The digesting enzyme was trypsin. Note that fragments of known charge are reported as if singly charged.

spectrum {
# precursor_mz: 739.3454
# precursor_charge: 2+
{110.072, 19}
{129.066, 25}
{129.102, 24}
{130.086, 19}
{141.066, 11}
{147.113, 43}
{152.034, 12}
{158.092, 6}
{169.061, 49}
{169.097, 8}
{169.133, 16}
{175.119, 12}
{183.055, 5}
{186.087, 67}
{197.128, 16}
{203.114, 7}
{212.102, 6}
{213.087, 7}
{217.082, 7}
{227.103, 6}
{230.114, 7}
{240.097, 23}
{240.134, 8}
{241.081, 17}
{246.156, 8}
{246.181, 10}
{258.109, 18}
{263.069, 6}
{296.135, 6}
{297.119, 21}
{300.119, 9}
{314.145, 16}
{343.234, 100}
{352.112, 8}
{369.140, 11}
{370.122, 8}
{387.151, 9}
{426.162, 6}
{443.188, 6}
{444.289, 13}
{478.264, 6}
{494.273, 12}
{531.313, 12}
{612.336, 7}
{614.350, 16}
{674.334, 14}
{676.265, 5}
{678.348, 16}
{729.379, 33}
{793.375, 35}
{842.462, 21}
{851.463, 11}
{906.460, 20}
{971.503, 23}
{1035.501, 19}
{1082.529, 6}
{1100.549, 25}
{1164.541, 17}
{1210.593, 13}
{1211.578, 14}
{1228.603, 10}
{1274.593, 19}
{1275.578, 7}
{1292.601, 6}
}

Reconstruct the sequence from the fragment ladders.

In neutral form, the 2+ precursor at m/z 739.3454 has a mass of 1476.676 Da.

Reading the y ions from the C-terminus, with water plus a proton (19.018) as the start:
y1 147.113: +128.095 = K
y2 246.181: +99.068 = V
y3 343.234: +97.053 = P
y5 531.313: +188.079 = a gap, perhaps G + M, or S + T
y6 678.348: +147.035 = M(+15.99)
y7 793.375: +115.027 = D
y8 906.460: +113.085 = L/I
y9 1035.501: +129.041 = E
y10 1164.541: +129.040 = E
y11 1292.601: +128.060 = Q
Difference between MH+ and the last y ion: 185.08 = a gap, perhaps A + N, or G + Q

b ions: N-terminus first, starting mass one proton (1.007):
b2 186.087: +185.080 = a gap, perhaps A + N, or G + Q
b3 314.145: +128.058 = Q
b4 443.188: +129.043 = E

Reading, N- to C-terminus: {185.080}QEELDM[+15.9949]{188.079}PVK (unresolved stretches are given as masses). I and L are not distinguished.

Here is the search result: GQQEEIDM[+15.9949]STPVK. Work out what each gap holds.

185.080 = GQ (calculated 185.080)
188.079 = ST (calculated 188.080)
Calculated mass 1476.677 Da; observed 1476.676 Da.

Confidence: 99%
Fragment ions: y1-18 = 129.102 | y1-17 = 130.086 | y1 = 147.113 | a2 = 158.092 | b2-17 = 169.061 | internal-PV-28 = 169.133 | b2 = 186.087 | internal-PV = 197.128 | internal-QE-28 = 230.114 | internal-QE-18 = 240.097 | y2 = 246.181 | internal-QE = 258.109 | internal-DM[+15.9949] = 263.069 | b3-18 = 296.135 | b3-17 = 297.119 | b3 = 314.145 | y3 = 343.234 | internal-QEE-18 = 369.140 | internal-QEE = 387.151 | b4-17 = 426.162 | b4 = 443.188 | y5 = 531.313 | y6-64 = 614.350 | y6 = 678.348 | y7-64 = 729.379 | y7 = 793.375 | y8-64 = 842.462 | y8 = 906.460 | y9-64 = 971.503 | y9 = 1035.501 | y10-64 = 1100.549 | y10 = 1164.541 | y11-64 = 1228.603 | y11-18 = 1274.593 | y11-17 = 1275.578 | y11 = 1292.601